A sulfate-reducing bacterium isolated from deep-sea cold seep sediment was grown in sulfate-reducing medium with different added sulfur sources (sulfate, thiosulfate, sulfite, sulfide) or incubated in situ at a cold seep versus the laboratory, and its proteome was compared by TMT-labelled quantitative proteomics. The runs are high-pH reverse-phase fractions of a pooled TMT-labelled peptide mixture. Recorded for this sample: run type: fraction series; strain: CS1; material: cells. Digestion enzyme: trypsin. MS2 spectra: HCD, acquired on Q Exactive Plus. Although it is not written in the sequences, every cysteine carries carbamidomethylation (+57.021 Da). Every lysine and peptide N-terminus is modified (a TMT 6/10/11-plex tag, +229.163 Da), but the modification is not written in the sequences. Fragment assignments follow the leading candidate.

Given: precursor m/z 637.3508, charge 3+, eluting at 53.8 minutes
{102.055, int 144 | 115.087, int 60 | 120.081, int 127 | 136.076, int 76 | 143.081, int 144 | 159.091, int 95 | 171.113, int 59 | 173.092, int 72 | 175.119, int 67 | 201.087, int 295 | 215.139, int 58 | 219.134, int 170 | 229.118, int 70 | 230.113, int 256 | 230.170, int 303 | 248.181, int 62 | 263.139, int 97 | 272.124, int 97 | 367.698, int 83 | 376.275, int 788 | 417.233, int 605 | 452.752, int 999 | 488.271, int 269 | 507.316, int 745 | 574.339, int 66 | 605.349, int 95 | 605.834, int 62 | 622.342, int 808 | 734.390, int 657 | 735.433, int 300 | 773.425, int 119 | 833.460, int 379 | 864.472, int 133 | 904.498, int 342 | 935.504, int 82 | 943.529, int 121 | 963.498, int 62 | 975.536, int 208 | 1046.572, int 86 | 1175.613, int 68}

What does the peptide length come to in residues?
Peptide length = 13 residues.

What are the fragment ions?
m/z 376.28: y1 +K
m/z 507.32: y2 +M
m/z 622.34: y3 +D
m/z 735.43: y4 +L
m/z 864.47: y5 +E
m/z 935.50: y6 +A
m/z 605.35: b3 +EFV
m/z 734.39: b4 +E
m/z 833.46: b5 +V
m/z 904.50: b6 +A
m/z 975.54: b7 +A
m/z 1046.57: b8 +A
m/z 1175.61: b9 +E
m/z 488.27: b2-H2O
m/z 115.09: int AA-CO
m/z 143.08: int AA
m/z 171.11: int VA
m/z 173.09: int AE-CO
m/z 201.09: int AE
m/z 229.12: int VE
m/z 272.12: int AAE
m/z 102.06: imm. E
m/z 120.08: imm. F
m/z 230.17: intact tag

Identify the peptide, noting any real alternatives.
EFVEVAAAELDMK [99%]

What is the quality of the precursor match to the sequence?
Compared with the calculated m/z (637.3497), the error amounts to +1.7 ppm.

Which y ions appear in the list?
y1, y2, y3, y4, y5 and y6.

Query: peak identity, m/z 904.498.
Identity of m/z 904.498: b6 - the first 6 residues (EFVEVA), charge 1+.

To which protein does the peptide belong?
GDP-mannose 4,6-dehydratase (gmd, A0A6P1ZKI0), residues 261 to 273.